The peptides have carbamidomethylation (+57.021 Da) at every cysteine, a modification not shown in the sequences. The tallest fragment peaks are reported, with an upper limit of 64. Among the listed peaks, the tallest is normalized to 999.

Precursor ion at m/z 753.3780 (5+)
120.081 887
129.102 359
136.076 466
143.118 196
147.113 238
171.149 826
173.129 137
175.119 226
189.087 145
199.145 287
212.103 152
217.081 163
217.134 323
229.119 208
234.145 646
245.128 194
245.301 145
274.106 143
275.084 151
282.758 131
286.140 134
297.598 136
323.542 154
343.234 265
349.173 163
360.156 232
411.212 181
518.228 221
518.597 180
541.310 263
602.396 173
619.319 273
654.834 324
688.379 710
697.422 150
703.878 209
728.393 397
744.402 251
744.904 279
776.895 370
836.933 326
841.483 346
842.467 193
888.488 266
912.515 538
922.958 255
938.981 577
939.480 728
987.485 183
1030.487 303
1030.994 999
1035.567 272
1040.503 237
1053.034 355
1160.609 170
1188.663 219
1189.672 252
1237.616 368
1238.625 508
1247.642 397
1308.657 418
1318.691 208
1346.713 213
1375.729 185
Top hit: unknown

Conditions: The sample was obtained from Borreliella burgdorferi. Recorded for this sample: run type: fraction series; strain: B31-5A4; extract: total proteome, high pH reversed-phase fractionation; fraction: fraction 14.